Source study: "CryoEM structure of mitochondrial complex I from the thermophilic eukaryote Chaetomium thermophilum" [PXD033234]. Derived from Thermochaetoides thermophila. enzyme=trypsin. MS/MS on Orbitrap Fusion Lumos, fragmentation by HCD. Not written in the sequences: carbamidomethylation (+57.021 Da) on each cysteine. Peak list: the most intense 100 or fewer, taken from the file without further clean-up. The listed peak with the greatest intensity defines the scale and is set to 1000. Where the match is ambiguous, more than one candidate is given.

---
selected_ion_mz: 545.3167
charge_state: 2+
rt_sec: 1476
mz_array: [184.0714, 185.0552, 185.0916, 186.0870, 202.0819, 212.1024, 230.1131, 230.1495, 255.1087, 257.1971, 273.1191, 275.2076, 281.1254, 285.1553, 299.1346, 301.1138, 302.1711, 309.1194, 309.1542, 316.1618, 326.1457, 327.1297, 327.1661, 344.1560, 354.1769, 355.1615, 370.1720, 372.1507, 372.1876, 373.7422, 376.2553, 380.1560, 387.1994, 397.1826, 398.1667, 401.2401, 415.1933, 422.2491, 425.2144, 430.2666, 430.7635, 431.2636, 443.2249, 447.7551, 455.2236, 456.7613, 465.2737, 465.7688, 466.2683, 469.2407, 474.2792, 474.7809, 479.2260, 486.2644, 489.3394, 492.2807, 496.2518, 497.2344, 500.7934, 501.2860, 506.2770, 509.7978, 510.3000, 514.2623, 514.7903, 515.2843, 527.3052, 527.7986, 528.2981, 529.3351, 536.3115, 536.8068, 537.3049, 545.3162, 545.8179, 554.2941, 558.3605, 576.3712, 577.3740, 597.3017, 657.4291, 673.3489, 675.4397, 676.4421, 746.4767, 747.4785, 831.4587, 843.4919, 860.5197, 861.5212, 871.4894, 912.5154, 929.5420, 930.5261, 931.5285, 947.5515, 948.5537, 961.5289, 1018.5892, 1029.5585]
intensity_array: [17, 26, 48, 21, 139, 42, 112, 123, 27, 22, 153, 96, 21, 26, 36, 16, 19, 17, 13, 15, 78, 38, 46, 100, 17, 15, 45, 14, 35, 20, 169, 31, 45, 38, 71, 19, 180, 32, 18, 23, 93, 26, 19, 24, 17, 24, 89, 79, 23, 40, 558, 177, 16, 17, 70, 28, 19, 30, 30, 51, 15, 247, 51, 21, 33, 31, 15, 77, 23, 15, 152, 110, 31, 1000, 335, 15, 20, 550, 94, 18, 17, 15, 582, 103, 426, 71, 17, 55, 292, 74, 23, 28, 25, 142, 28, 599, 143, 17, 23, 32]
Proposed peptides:
- AASNAVSITKK [0.99]
Formula: C46H84N14O16
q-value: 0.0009
Source protein: NADH-ubiquinone oxidoreductase-like protein (CTHT_0063510, G0SEF0)
Taxon: Chaetomium thermophilum
Precursor neutral mass: 1088.619 Da
Specificity: one end was not made by the enzyme
Peak identities:
mz,ion
275.2076,y2
376.2553,y3
489.3394,y4
576.3712,y5
675.4397,y6
746.4767,y7
373.7422,y7++
860.5197,y8
430.7635,y8++
947.5515,y9
474.2792,y9++
1018.5892,y10
509.7978,y10++
230.1131,b3
344.1560,b4
415.1933,b5
514.2623,b6
257.1971,y2-H2O
558.3605,y5-H2O
657.4291,y6-H2O
843.4919,y8-NH3
422.2491,y8-NH3++
929.5420,y9-H2O
930.5261,y9-NH3
465.2737,y9-H2O++
465.7688,y9-NH3++
500.7934,y10-H2O++
501.2860,y10-NH3++
212.1024,b3-H2O
326.1457,b4-H2O
327.1297,b4-NH3
397.1826,b5-H2O
398.1667,b5-NH3
496.2518,b6-H2O
497.2344,b6-NH3
316.1618,a4
387.1994,a5
486.2644,a6
536.3115,parent-H2O++
545.3162,parent++
184.0714,SN-H2O internal
186.0870,NA internal
202.0819,SN internal
230.1495,TK internal
255.1087,ASN-H2O internal
273.1191,ASN internal
285.1553,NAV internal
302.1711,SIT internal
372.1876,SNAV internal
401.2401,VSIT internal
430.2666,SITK internal
431.2636,y8++ 13C
466.2683,y9-NH3++ 13C
474.7809,y9++ 13C
510.3000,y10++ 13C
545.8179,parent++ 13C
577.3740,y5 13C
676.4421,y6 13C
747.4785,y7 13C
861.5212,y8 13C
931.5285,y9-NH3 13C
948.5537,y9 13C